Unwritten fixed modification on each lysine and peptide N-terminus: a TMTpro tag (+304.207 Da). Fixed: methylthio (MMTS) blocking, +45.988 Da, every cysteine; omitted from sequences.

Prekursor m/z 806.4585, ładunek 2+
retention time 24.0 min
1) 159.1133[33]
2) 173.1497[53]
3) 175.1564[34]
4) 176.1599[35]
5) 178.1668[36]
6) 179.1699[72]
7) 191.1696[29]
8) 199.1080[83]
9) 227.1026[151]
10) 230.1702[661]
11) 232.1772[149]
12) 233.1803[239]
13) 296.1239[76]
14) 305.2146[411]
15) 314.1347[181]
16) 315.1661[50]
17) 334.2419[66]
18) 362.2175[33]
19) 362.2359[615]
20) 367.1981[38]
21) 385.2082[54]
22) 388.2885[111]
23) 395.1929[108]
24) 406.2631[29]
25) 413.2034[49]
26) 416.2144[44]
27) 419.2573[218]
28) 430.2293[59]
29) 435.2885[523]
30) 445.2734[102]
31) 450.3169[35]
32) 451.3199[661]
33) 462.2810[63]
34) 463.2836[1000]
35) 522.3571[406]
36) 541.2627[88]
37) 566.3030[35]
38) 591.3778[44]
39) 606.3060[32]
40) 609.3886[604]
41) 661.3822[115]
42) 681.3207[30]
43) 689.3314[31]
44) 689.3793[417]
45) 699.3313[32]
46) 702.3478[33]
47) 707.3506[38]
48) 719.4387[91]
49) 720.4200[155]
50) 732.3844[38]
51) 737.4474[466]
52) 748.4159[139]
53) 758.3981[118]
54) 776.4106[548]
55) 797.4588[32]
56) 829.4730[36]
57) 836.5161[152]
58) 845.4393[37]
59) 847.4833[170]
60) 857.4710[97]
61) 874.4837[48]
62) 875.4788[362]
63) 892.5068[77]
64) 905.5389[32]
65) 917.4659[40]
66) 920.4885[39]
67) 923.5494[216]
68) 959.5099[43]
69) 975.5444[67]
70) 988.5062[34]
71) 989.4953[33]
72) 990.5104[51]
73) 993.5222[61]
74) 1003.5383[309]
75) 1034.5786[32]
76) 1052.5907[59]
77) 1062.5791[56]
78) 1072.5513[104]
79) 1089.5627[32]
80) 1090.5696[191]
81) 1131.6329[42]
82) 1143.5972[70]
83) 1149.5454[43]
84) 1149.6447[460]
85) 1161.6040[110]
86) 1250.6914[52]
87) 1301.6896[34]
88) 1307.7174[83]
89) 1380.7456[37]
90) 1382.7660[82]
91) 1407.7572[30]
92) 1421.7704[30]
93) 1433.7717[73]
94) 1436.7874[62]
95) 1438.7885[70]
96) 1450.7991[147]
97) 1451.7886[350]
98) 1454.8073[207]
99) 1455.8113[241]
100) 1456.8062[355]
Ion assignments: y1 at 451.32 | y2 at 522.36 | y3 at 609.39 | y4 at 737.45 | y5 at 836.52 | y6 at 923.55 | y6(2+) at 462.28 | y7 at 1052.59 | y8 at 1149.64 | y9 at 1250.69 | b1 at 362.24 | b2 at 463.28 | b4 at 689.38 | b5 at 776.41 | b6 at 875.48 | b7 at 1003.54 | b8 at 1090.57 | b9 at 1161.60 | y3-H2O at 591.38 | y4-H2O at 719.44 | y4-NH3 at 720.42 | y6-H2O at 905.54 | y7-H2O at 1034.58 | y8-H2O at 1131.63 | b2-H2O at 445.27 | b5-H2O at 758.40 | b6-H2O at 857.47 | b8-H2O at 1072.55 | b9-H2O at 1143.60 | a1 at 334.24 | a2 at 435.29 | a4 at 661.38 | a5 at 748.42 | a6 at 847.48 | a7 at 975.54 | a8 at 1062.58 | precursor-H2O(2+) at 797.46 | internal TP at 199.11 | internal PE at 227.10 | internal PES-H2O at 296.12 | internal PES at 314.13 | internal SVQ at 315.17 | internal PESV at 413.20 | internal PESVQ at 541.26 | cleaved tag at 305.21
Peptide call: GTPESVQSAK
P(correct): 0.99
Mods: only the fixed ones | Formula: C57[13C]14H120N14[15N]4O23 | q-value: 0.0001 | Observed mass: 1610.902 Da | Cleavage: one end was not made by the enzyme | Residues the ladder does not order: none

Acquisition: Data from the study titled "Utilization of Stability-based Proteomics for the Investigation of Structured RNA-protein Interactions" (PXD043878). The sample was taken from Homo sapiens. Sample conditions: strain: LNCaP; material: nuclear lysate. Proteins were digested with trypsin. Recorded with HCD fragmentation (instrument: Orbitrap Exploris 480).